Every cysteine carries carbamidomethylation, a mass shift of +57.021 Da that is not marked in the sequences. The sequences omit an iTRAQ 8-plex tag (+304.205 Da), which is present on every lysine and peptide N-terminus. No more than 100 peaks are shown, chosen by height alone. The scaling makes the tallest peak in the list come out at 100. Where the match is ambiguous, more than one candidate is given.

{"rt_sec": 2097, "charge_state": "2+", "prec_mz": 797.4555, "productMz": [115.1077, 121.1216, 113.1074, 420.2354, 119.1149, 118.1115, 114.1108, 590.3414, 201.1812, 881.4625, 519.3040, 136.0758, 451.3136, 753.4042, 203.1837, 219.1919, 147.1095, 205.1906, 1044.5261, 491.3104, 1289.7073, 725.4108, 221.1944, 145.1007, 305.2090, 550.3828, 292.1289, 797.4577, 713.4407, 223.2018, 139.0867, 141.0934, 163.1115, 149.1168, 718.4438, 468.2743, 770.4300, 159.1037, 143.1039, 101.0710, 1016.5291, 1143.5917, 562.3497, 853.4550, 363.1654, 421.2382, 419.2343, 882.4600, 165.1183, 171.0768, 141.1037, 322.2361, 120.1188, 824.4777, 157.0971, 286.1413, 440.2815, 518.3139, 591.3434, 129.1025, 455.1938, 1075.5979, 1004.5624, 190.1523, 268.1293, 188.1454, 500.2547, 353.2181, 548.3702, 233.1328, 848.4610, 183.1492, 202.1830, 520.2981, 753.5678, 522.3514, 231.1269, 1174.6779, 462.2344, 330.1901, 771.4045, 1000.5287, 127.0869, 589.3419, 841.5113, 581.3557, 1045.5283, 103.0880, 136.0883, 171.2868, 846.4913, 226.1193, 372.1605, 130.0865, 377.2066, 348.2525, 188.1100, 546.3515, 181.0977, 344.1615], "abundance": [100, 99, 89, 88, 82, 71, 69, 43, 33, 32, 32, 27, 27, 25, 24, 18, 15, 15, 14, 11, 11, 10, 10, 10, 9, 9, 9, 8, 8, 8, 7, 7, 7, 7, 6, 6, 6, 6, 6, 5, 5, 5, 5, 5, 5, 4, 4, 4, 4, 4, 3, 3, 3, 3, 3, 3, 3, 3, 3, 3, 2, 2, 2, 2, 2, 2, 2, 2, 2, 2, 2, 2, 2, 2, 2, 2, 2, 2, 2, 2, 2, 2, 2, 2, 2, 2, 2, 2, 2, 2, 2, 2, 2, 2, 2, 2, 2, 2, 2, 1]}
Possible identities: {"DVAYQYVK": 0.99}
Modifications: only the fixed ones | Calculated mass: 1592.9024 Da | Matched intensity: 75% | Bonds covered: 7 of 7 | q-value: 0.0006 | Precursor neutral mass: 1592.896 Da
Identified fragments: 101.0710 -> immonium Q, 113.1074 -> reporter, 114.1108 -> reporter, 115.1077 -> reporter, 118.1115 -> reporter, 119.1149 -> reporter, 120.1188 -> reporter, 121.1216 -> reporter, 136.0758 -> immonium Y, 292.1289 -> internal YQ, 305.2090 -> whole tag, 363.1654 -> internal AYQ, 420.2354 -> b1+, 421.2382 -> b1+ M+1, 451.3136 -> y1+, 462.2344 -> internal VAYQ, 491.3104 -> a2+, 519.3040 -> b2+, 550.3828 -> y2+, 562.3497 -> a3+, 590.3414 -> b3+, 591.3434 -> b3+ M+1, 713.4407 -> y3+, 725.4108 -> a4+, 753.4042 -> b4+, 797.4577 -> prec++, 824.4777 -> y4-NH3+, 841.5113 -> y4+, 881.4625 -> b5+, 882.4600 -> b5+ M+1, 1004.5624 -> y5+, 1016.5291 -> a6+, 1044.5261 -> b6+, 1045.5283 -> b6+ M+1, 1075.5979 -> y6+, 1143.5917 -> b7+, 1174.6779 -> y7+

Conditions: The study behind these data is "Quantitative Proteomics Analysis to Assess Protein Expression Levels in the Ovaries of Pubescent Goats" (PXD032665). The sample was sourced from Capra hircus. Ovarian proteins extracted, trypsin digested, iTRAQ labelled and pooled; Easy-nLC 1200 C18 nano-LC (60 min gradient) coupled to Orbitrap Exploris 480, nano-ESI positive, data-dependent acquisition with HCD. Digestion: trypsin.